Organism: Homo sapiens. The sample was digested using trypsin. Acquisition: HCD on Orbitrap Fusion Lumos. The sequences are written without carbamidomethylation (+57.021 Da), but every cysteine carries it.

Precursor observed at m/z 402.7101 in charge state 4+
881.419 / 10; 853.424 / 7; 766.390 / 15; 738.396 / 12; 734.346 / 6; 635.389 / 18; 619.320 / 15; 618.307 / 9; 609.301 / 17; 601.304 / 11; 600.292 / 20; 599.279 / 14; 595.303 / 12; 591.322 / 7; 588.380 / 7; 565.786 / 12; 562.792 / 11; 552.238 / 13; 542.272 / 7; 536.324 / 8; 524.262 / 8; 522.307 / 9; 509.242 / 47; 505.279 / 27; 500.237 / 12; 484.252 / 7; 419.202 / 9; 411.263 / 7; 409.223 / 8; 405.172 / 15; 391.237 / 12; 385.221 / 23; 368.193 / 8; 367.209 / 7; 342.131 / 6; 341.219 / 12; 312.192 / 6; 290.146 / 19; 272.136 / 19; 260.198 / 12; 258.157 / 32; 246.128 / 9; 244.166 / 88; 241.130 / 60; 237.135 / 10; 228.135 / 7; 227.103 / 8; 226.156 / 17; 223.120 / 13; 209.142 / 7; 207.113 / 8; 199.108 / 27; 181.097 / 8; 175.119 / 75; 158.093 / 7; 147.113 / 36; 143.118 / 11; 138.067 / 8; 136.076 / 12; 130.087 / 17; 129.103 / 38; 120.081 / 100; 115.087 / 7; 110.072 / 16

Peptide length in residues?
13 amino acid residues.

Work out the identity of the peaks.
y1 +K (147.113); y2 +P (244.166); y3 +F (391.237); y8^2 (505.279); y9^2 +D (562.792); b2 +TR (258.157); b4 +PE (484.252); b5 +D (599.279); b8^2 +FRD (509.242); b9^2 +L (565.786); b10^2 +S (609.301); y1-H2O (129.103); y1-NH3 (130.087); y2-H2O (226.156); y10-H2O^2 (618.307); b2-NH3 (241.130); b8-H2O^2 (500.237); b10-H2O^2 (600.292); int. PE-CO (199.108); int. PE (227.103); int. RD (272.136); int. PED (342.131); int. RDL (385.221); int. DFR (419.202); imm(F) (120.081)

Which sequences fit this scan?
TRPEDFRDLSFPK (confident)

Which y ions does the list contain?
y1, y2, y3, y8 and y9.